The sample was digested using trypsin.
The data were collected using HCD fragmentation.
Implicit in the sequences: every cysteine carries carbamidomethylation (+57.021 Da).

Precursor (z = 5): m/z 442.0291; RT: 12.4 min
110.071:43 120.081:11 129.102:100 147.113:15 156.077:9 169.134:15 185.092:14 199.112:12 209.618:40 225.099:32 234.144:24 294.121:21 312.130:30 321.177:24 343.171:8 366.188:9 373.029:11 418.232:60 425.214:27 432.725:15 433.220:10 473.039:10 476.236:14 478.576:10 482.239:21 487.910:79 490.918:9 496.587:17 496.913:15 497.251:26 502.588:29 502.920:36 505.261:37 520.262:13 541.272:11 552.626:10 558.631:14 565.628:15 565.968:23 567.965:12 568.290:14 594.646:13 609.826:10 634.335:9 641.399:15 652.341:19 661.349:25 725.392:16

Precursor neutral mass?
2205.109 Da; that is (m/z − 1.00728) times 5.

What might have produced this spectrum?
{"HSSLSSSAKPERHTPVSPSSK": "confident, 99%"}

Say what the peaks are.
110.071 → H immonium
129.102 → y_1-H2O
147.113 → y_1
185.092 → int. SP
209.618 → y_4++
225.099 → b_2
234.144 → y_2
294.121 → b_3-H2O
312.130 → b_3
321.177 → y_3
418.232 → y_4
425.214 → b_4
502.588 → b_14+++
502.920 → b_14+++ M+1
505.261 → y_5
520.262 → int. PERH
565.628 → y_16+++
565.968 → y_16+++ M+1
567.965 → b_16+++
594.646 → y_17+++
634.335 → b_12++
652.341 → y_12-H2O++
661.349 → y_12++
725.392 → y_13++

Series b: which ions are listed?
b2, b3, b4, b12, b14 and b16.